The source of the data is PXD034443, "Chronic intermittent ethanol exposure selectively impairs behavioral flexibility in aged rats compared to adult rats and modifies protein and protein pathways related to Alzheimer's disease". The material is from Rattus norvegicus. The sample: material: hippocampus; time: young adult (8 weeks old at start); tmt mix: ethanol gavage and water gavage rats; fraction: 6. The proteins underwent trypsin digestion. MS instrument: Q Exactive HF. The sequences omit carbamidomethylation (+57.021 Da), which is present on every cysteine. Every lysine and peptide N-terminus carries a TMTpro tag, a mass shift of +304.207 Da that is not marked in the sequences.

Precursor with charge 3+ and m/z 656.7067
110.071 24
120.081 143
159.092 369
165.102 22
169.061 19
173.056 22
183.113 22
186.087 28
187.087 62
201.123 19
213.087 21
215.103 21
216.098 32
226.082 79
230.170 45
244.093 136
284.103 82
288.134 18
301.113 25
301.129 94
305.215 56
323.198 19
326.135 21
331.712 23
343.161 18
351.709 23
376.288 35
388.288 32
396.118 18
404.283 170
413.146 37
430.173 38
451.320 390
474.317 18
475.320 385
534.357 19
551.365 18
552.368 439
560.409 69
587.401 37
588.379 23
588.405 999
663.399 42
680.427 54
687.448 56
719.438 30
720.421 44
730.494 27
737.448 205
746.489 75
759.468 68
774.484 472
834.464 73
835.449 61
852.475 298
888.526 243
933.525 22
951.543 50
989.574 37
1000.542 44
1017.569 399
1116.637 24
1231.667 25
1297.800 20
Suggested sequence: VALWNEVDGQTK (99%)
PTMs: only the fixed ones
Theoretical neutral mass: 1967.0973 Da
Cleavages seen: 11 of 11
Precursor neutral mass: 1967.098 Da
Order not fixed by the main ion series: none
Interpreted peaks:
y1: 451.320
y2: 552.368
y3: 680.427
y4: 737.448
y5: 852.475
y6: 951.543
b1: 404.283
b2: 475.320
b3: 588.405
b4: 774.484
b5: 888.526
b6: 1017.569
b7: 1116.637
b8: 1231.667
y2-H2O: 534.357
y3-NH3: 663.399
y3-H2O²⁺: 331.712
y4-H2O: 719.438
y4-NH3: 720.421
y5-H2O: 834.464
y5-NH3: 835.449
y6-H2O: 933.525
b6-NH3: 1000.542
a1: 376.288
a3: 560.409
a4: 746.489
a6: 989.574
int DG: 173.056
int GQ: 186.087
int VD: 215.103
int NE-CO: 216.098
int NE-H2O: 226.082
int NE: 244.093
int DGQ: 301.113
int WN: 301.129
int NEV: 343.161
int WNE: 430.173
immonium W: 159.092
cleaved tag: 305.215